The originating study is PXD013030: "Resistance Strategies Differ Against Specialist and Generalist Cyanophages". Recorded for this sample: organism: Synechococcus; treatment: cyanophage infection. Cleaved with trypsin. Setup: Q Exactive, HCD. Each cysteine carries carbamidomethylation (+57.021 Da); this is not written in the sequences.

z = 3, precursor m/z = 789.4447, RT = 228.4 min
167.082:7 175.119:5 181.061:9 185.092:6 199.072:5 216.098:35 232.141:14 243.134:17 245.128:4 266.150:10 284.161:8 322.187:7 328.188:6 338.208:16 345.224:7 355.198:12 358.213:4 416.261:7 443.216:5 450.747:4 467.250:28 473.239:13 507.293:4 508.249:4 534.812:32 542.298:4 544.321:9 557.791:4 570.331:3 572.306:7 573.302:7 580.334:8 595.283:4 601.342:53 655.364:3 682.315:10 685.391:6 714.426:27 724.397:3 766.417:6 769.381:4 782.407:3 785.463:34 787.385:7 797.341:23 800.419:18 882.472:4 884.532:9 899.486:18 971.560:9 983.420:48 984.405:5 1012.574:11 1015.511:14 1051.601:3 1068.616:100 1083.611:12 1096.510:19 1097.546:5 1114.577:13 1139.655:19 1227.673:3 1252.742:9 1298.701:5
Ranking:
1. SQPFLDVLDVLAPSVALGQAIGR [99%]
Modified residues: none
Calculated mass: 2365.3005 Da
Intensity explained: 64%
Measured neutral mass: 2365.312 Da
Residues whose order the peaks leave open: S1-Q2, F4-L5, D6-D9
Labelled peaks:
167.082 7 internal PS-H2O
175.119 5 y(1)
181.061 9 unknown
185.092 6 internal PS
199.072 5 b(2)-NH3
216.098 35 b(2)
232.141 14 y(2)
243.134 17 unknown
245.128 4 internal PF
266.150 10 internal PSV-H2O
284.161 8 internal PSV
322.187 7 unknown
328.188 6 internal LDV
338.208 16 unknown
345.224 7 y(3)
355.198 12 internal APSV
358.213 4 internal PFL
416.261 7 y(4)
443.216 5 internal DVLD
450.747 4 unknown
467.250 28 unknown
473.239 13 internal PFLD
507.293 4 unknown
508.249 4 unknown
534.812 32 y(11)^2+
542.298 4 unknown
544.321 9 y(5)
557.791 4 unknown
570.331 3 y(12)^2+
572.306 7 internal PFLDV
573.302 7 b(5)
580.334 8 unknown
595.283 4 unknown
601.342 53 y(6)
655.364 3 unknown
682.315 10 unknown
685.391 6 y(20)^3+
714.426 27 y(7)
724.397 3 unknown
766.417 6 unknown
769.381 4 b(7)-H2O
782.407 3 unknown
785.463 34 y(8)
787.385 7 unknown
797.341 23 unknown
800.419 18 unknown
882.472 4 b(8)-H2O
884.532 9 y(9)
899.486 18 unknown
971.560 9 y(10)
983.420 48 unknown
984.405 5 unknown
1012.574 11 unknown
1015.511 14 b(9)
1051.601 3 unknown
1068.616 100 y(11)
1083.611 12 unknown
1096.510 19 unknown
1097.546 5 b(10)-NH3
1114.577 13 b(10)
1139.655 19 y(12)
1227.673 3 b(11)
1252.742 9 y(13)
1298.701 5 b(12)